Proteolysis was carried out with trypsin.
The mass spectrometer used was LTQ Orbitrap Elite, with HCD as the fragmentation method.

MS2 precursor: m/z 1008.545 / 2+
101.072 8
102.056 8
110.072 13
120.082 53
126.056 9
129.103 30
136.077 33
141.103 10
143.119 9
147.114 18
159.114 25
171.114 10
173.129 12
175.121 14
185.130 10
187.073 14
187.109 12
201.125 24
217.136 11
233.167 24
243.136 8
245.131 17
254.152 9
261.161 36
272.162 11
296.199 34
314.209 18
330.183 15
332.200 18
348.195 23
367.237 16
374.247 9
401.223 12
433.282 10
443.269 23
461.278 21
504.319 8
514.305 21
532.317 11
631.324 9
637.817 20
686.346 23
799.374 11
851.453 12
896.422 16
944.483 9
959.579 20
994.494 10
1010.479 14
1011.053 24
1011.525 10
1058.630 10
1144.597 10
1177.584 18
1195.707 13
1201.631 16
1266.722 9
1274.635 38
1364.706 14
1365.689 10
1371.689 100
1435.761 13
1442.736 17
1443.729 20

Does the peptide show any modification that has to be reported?
The answer is no.

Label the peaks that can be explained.
m/z 102.056: Imm-E
m/z 120.082: Imm-F
m/z 129.103: y1-H2O
m/z 147.114: y1
m/z 173.129: a2
m/z 201.125: b2
m/z 296.199: b3-H2O
m/z 314.209: b3
m/z 330.183: internal SIF-H2O
m/z 332.200: internal FIA
m/z 348.195: internal SIF
m/z 374.247: internal IFI
m/z 433.282: a4
m/z 443.269: b4-H2O
m/z 461.278: b4
m/z 637.817: y11(2+)
m/z 686.346: y12(2+)
m/z 851.453: y7
m/z 1177.584: y10
m/z 1274.635: y11
m/z 1371.689: y12
m/z 1442.736: y13
m/z 1443.729: y13 iso1

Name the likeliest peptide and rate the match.
- LSIFIAPPPNDFLDESLK | confident

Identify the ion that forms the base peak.
The ion at m/z 1371.689 is y12, corresponding to the last 12 residues (PPPNDFLDESLK), charge 1+.

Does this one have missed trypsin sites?
No.

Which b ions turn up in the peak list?
b2, b3 and b4.

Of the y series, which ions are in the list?
y1, y7, y10, y11, y12 and y13.